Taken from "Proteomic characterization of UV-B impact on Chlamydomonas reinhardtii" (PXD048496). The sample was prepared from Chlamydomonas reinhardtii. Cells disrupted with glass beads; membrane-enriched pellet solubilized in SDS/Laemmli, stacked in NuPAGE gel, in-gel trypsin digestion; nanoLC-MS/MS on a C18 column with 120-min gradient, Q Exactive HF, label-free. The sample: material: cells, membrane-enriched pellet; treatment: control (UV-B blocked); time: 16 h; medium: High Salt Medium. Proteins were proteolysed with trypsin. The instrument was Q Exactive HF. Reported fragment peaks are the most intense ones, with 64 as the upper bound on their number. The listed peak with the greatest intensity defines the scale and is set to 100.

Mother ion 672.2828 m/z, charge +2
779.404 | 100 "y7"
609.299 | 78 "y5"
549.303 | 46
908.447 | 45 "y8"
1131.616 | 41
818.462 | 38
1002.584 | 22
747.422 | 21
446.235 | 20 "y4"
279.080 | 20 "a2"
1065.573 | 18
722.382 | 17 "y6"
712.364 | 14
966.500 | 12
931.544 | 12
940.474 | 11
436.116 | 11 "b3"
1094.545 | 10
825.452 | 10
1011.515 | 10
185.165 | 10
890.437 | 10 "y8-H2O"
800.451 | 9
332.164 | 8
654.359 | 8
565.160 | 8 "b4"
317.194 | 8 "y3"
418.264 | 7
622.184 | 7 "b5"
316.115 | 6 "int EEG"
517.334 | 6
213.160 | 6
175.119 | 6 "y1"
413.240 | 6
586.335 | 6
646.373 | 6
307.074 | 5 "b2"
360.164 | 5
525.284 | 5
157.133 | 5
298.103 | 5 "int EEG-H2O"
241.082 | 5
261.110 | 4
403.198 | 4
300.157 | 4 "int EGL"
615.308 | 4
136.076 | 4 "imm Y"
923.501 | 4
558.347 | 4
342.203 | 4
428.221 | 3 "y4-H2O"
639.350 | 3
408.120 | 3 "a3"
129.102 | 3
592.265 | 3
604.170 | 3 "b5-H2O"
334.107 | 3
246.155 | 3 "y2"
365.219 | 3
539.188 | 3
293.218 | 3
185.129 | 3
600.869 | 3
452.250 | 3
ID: C(+39.99)YEEGLYEAAR, favoured